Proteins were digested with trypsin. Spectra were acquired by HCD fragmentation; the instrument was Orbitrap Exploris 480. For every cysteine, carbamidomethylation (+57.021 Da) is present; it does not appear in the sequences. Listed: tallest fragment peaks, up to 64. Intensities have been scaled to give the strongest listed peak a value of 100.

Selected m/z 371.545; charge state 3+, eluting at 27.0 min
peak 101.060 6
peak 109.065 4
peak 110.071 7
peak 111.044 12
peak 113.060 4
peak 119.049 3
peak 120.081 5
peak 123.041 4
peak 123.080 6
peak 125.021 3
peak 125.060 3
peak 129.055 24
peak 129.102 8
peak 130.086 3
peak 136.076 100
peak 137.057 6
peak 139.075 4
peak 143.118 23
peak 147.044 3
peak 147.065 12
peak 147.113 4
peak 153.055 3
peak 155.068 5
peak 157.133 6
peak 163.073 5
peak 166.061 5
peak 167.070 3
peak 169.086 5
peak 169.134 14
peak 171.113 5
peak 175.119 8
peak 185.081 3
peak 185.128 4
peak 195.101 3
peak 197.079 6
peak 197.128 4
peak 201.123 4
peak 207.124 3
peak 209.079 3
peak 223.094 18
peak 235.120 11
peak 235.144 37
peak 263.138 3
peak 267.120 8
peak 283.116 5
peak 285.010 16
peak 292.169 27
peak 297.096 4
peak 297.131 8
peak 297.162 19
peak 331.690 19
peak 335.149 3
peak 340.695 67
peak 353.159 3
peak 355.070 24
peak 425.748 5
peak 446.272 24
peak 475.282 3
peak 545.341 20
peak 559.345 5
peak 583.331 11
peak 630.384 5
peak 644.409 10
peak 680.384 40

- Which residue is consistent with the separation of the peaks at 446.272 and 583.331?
  It works out to 137.059, which fits histidine (H) (residue mass 137.059).

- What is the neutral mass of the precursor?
  A neutral mass of 1111.613 Da follows from (m/z − 1.00728) × 3.

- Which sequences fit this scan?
  1) YVGIPHGTIR [99%]

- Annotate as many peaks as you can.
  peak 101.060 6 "?"
peak 109.065 4 "?"
peak 110.071 7 "immonium H"
peak 111.044 12 "?"
peak 113.060 4 "?"
peak 119.049 3 "?"
peak 120.081 5 "?"
peak 123.041 4 "?"
peak 123.080 6 "?"
peak 125.021 3 "?"
peak 125.060 3 "?"
peak 129.055 24 "?"
peak 129.102 8 "?"
peak 130.086 3 "?"
peak 136.076 100 "immonium Y"
peak 137.057 6 "?"
peak 139.075 4 "?"
peak 143.118 23 "internal GI-CO"
peak 147.044 3 "?"
peak 147.065 12 "?"
peak 147.113 4 "?"
peak 153.055 3 "?"
peak 155.068 5 "?"
peak 157.133 6 "?"
peak 163.073 5 "?"
peak 166.061 5 "?"
peak 167.070 3 "?"
peak 169.086 5 "?"
peak 169.134 14 "?"
peak 171.113 5 "internal GI"
peak 175.119 8 "y1+"
peak 185.081 3 "?"
peak 185.128 4 "?"
peak 195.101 3 "?"
peak 197.079 6 "?"
peak 197.128 4 "?"
peak 201.123 4 "?"
peak 207.124 3 "internal PH-CO"
peak 209.079 3 "?"
peak 223.094 18 "?"
peak 235.120 11 "internal PH"
peak 235.144 37 "a2+"
peak 263.138 3 "b2+"
peak 267.120 8 "?"
peak 283.116 5 "?"
peak 285.010 16 "?"
peak 292.169 27 "y5++"
peak 297.096 4 "?"
peak 297.131 8 "?"
peak 297.162 19 "?"
peak 331.690 19 "y6-H2O++"
peak 335.149 3 "?"
peak 340.695 67 "y6++"
peak 353.159 3 "?"
peak 355.070 24 "?"
peak 425.748 5 "y8++"
peak 446.272 24 "y4+"
peak 475.282 3 "y9++"
peak 545.341 20 "?"
peak 559.345 5 "?"
peak 583.331 11 "y5+"
peak 630.384 5 "?"
peak 644.409 10 "?"
peak 680.384 40 "y6+"

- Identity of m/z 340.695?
  m/z 340.695 is labelled y6++, which refers to the last 6 residues (PHGTIR), charge 2+.